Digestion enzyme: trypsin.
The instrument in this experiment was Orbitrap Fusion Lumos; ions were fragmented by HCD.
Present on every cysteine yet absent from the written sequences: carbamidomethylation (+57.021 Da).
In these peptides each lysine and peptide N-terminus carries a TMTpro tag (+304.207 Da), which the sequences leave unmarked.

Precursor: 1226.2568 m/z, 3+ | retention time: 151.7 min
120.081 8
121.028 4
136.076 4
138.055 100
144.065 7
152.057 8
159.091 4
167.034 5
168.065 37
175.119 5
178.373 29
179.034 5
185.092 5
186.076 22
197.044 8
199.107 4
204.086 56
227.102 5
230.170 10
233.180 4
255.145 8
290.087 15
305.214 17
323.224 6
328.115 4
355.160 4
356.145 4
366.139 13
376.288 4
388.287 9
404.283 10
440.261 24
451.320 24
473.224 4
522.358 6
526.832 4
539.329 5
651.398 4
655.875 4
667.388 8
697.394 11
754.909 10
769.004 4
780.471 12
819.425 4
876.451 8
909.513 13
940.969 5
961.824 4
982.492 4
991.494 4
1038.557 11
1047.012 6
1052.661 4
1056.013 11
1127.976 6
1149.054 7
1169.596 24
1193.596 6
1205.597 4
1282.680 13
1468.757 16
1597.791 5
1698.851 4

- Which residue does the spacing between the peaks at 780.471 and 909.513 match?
  Taking the difference yields 129.042, in agreement with glutamate (E), residue mass 129.043.

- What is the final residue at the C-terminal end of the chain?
  Arginine (R)

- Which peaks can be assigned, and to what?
  y1 (175.12), y4 (440.26), y5 (539.33), y6 (667.39), y7 (780.47), y8 (909.51), y9 (1038.56), y10 (1169.60), y11 (1282.68), y12 (1468.76), y13 (1597.79), y14 (1698.85), b1 (404.28), b4 (1052.66), b4^2 (526.83), b6^2 (655.88), y2-NH3 (255.15), b7-H3PO4^2 (697.39), b8-H3PO4^2 (754.91), b9-H3PO4^2 (819.43), b10-H3PO4^2 (876.45), b11-H3PO4^2 (940.97), b12-H3PO4^2 (991.49), b13-H3PO4^2 (1056.01), b14-H3PO4^2 (1149.05), b15-H3PO4^2 (1205.60), a1 (376.29), precursor-H3PO4^3 (1193.60), W immonium (159.09), intact tag (305.21)

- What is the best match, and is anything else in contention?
  VSKEEET[Phospho]DENETEWLMEEIQVPAPR
Probability correct: 99%